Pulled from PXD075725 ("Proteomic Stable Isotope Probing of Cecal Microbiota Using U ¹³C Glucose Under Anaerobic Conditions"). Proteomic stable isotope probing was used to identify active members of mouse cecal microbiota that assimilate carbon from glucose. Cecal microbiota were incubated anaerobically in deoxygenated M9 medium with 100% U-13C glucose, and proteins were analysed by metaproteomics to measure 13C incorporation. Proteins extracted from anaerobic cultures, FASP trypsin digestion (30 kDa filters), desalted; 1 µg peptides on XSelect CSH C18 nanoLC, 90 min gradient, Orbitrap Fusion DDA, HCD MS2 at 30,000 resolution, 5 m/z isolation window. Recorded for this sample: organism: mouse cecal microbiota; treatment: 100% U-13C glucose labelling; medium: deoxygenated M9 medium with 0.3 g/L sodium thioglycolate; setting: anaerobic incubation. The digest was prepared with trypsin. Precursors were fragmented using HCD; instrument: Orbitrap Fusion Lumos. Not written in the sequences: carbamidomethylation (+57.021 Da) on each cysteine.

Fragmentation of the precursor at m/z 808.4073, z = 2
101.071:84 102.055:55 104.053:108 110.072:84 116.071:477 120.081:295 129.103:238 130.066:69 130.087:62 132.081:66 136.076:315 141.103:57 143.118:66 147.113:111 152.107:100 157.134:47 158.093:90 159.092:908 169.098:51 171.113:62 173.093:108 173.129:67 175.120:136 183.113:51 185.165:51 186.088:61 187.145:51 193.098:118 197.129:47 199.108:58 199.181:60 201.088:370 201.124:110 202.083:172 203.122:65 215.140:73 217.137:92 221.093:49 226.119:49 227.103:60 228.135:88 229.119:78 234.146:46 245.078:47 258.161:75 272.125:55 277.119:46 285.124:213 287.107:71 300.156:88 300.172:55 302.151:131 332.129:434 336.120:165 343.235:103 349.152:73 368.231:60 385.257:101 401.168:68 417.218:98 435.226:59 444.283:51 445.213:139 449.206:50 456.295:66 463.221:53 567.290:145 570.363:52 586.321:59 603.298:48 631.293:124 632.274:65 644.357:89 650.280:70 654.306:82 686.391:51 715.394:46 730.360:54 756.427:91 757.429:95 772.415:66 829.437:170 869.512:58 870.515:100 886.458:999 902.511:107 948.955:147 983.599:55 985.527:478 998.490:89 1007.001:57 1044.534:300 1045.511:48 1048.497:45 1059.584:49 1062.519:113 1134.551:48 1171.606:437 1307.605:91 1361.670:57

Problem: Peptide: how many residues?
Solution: The peptide is 16 residues long.

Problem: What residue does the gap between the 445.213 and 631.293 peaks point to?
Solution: Gap of 186.080 observed, consistent with residue mass 186.079 for tryptophan (W).

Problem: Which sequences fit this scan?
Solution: AEMIWVGGGAGMAPLR, 0.99

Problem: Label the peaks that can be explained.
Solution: [(175.12, "y1+"), (385.26, "y3+"), (456.30, "y4+"), (644.36, "y6+"), (715.39, "y7+"), (772.42, "y8+"), (829.44, "y9+"), (886.46, "y10+"), (985.53, "y11+"), (1171.61, "y12+"), (201.09, "b2+"), (332.13, "b3+"), (445.21, "b4+"), (631.29, "b5+"), (730.36, "b6+"), (158.09, "y1-NH3+"), (368.23, "y3-NH3+"), (173.09, "a2+"), (417.22, "a4+"), (603.30, "a5+"), (141.10, "internal AP-CO"), (169.10, "internal AP"), (186.09, "internal GGA"), (300.17, "internal IW"), (102.06, "immonium E"), (104.05, "immonium M"), (159.09, "immonium W")]

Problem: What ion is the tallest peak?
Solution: m/z 886.458 is labelled y10+, which refers to the last 10 residues (GGGAGMAPLR), charge 1+.

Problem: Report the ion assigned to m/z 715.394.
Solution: What appears at m/z 715.394 is y7+, namely the last 7 residues (AGMAPLR), charge 1+.

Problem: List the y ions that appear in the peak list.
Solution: y1, y3, y4, y6, y7, y8, y9, y10, y11 and y12.

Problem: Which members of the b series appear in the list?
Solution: b2, b3, b4, b5 and b6.